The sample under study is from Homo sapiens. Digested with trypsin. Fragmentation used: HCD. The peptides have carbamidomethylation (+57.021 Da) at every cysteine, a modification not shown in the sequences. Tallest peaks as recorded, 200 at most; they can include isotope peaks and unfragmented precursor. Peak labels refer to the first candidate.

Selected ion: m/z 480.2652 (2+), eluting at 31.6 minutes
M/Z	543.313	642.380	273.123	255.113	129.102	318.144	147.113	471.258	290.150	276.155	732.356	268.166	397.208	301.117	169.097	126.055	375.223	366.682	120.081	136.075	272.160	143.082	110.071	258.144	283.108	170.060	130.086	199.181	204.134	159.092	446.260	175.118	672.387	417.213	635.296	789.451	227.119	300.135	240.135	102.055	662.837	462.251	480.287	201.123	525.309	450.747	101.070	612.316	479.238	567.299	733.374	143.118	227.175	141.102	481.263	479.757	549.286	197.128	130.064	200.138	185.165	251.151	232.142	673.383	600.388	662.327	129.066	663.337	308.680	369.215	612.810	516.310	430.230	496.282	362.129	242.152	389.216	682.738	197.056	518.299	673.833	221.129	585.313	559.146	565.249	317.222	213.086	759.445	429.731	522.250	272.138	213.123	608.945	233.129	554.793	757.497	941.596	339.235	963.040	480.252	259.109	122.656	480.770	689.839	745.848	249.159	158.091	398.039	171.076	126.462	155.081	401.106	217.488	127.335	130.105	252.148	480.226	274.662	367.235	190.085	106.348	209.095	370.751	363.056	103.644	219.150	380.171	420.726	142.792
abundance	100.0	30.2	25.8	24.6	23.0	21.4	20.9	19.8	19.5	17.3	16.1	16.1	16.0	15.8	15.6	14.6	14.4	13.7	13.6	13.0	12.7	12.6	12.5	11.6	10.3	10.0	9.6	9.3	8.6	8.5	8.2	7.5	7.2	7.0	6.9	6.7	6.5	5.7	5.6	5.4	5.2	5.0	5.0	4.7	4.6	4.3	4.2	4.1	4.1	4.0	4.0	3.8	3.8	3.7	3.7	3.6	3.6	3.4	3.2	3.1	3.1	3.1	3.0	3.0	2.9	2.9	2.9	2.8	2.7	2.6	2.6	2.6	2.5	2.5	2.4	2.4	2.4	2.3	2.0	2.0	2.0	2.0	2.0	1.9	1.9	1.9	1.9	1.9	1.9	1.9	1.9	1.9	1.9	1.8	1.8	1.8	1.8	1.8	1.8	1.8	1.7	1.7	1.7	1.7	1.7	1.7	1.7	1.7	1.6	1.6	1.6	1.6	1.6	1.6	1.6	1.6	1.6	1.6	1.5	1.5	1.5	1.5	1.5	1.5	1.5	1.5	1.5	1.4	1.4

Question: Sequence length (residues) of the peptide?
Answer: Length: 8 residues.

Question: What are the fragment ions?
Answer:
mz,ion
147.113,y1
276.155,y2
375.223,y3
446.260,y4
543.313,y5
272.160,y5++
642.380,y6
789.451,y7
171.076,b1
318.144,b2
417.213,b3
129.102,y1-H2O
130.086,y1-NH3
258.144,y2-H2O
300.135,b2-H2O
301.117,b2-NH3
143.082,a1
290.150,a2
389.216,a3
471.258,precursor-H2O++
141.102,int. PA-CO
169.097,int. PA
197.128,int. VP
268.166,int. VPA
367.235,int. VPAV
397.208,int. PAVE
101.070,imm Q
102.055,imm E
120.081,imm F
130.105,y1-H2O iso1

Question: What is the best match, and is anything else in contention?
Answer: (ac)-QFVPAVEK
Match confidence: high, 99%

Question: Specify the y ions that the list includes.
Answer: y1, y2, y3, y4, y5, y6 and y7.

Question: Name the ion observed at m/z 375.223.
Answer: You are looking at y3 at m/z 375.223, which corresponds to the last 3 residues (VEK), charge 1+.

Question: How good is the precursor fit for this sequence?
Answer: m/z (calc) = 480.2635; error = +3.6 ppm.

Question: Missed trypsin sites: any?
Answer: Missed sites: 0.